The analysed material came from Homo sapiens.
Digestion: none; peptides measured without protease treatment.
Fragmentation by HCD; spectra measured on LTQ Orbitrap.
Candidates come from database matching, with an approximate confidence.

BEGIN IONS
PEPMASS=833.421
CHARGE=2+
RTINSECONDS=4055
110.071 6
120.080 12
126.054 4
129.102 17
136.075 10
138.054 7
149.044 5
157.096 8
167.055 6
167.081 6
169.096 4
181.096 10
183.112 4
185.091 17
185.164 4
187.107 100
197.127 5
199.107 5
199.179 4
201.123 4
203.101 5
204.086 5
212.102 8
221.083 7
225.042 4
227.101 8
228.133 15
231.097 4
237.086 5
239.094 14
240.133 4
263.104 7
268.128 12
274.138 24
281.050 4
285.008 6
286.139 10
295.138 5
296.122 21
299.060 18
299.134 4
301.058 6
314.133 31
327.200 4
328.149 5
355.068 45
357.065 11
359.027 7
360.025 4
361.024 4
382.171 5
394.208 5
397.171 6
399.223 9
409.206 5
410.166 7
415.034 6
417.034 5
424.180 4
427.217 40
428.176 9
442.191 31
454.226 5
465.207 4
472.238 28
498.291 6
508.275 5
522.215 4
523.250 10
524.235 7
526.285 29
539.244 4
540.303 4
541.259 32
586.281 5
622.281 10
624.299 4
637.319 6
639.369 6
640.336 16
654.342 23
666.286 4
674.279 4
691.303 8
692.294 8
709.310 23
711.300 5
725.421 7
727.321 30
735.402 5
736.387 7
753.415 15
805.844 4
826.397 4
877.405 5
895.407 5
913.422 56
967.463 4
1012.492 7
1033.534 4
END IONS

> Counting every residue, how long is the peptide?
The peptide is 16 residues long.

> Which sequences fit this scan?
INPSEIVPETNPTSPA
ID confidence: confident

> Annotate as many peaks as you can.
187.107 y2, 274.138 y3, 472.238 y5, 586.281 y6, 913.422 y9, 1012.492 y10, 228.133 b2, 541.259 b5, 654.342 b6, 753.415 b7, 169.096 y2-18, 454.226 y5-18, 895.407 y9-18, 394.208 b4-18, 523.250 b5-18, 524.235 b5-17, 637.319 b6-17, 735.402 b7-18, 736.387 b7-17, 725.421 a7, 268.128 internal PTS-18, 286.139 internal PTS, 296.122 internal PSE-18, 299.134 internal NPS, 314.133 internal PSE, 328.149 internal PET, 427.217 internal PSEI, 428.176 internal NPSE, 442.191 internal PETN, 526.285 internal PSEIV, 539.244 internal PETNP

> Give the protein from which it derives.
Low-density lipoprotein receptor-related protein 2 (LRP2, P98164), residues 4556 to 4571.

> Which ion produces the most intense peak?
The peak at m/z 187.107 is assigned to y2, which represents the last 2 residues (PA), charge 1+.

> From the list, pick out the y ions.
y2, y3, y5, y6, y9 and y10.